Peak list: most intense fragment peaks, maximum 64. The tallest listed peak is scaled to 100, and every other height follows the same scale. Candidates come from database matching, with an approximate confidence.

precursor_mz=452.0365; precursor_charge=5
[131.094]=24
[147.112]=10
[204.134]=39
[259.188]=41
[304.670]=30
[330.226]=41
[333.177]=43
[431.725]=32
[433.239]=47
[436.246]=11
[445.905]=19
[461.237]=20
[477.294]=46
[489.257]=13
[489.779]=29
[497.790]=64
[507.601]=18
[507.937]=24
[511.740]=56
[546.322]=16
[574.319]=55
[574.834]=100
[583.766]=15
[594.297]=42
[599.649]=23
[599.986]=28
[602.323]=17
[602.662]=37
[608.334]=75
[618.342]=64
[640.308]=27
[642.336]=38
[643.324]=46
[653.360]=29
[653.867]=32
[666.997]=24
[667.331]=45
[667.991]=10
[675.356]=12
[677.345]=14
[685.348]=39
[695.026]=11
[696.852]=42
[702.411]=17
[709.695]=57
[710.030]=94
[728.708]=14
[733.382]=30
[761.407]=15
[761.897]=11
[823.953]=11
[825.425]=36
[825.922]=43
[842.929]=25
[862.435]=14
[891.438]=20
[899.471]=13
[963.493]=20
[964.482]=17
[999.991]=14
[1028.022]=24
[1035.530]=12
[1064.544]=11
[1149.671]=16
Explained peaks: y1 +K = 147.11, z1 +K = 131.09, z2 +K = 259.19, z3 +A = 330.23, z4 +F = 477.29, z5 +M = 608.33, z5²⁺ = 304.67, z7²⁺ +KE = 433.24, z8²⁺ +L = 489.78, z9²⁺ +I = 546.32, z10²⁺ +G = 574.83, z15³⁺ = 599.65, z16³⁺ +Q = 642.34, z17³⁺ +E = 685.35, c2 +VS = 204.13, c3 +E = 333.18, c4 +Q = 461.24, c5 +L = 574.32, c6 +K = 702.41, c7 +C(+57.02) = 862.44, c7²⁺ = 431.73, c8²⁺ +C(+57.02) = 511.74, c10²⁺ +SG = 583.77, c11²⁺ +I = 640.31, c12²⁺ +L = 696.85, c13³⁺ +K = 507.60, c14²⁺ +E = 825.43, c15³⁺ +M = 594.30, c16²⁺ +F = 964.48, c16³⁺ = 643.32, c17²⁺ +A = 999.99, c17³⁺ = 667.00, c18³⁺ +K = 709.70, z10+H = 1149.67, c13³⁺ iso1 = 507.94, z15³⁺ iso1 = 599.99, c17³⁺ iso1 = 667.33, c18³⁺ iso1 = 710.03, c14²⁺ iso1 = 825.92
Candidates, best first:
1) VSEQLKC(+57.02)C(+57.02)SGILKEMFAKK 0.99
Mods: carbamidomethylation on C7 and carbamidomethylation on C8
Molecular formula: C97H166N26O29S3
Calculated monoisotopic mass: 2255.1476 Da
Matched intensity: 73%
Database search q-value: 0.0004
Organism: Homo sapiens
Stretches of unproven order: V1-S2

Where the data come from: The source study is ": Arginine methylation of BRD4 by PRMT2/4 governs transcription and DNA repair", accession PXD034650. The biological source of the sample is Homo sapiens. Sample conditions: strain: HEK293T; material: Myc-BRD4 immunoprecipitate gel band; genotype: overexpression of Myc-BRD4. Enzymatic digestion was performed using trypsin. Instrument: Orbitrap Fusion Lumos; fragmentation: ETD.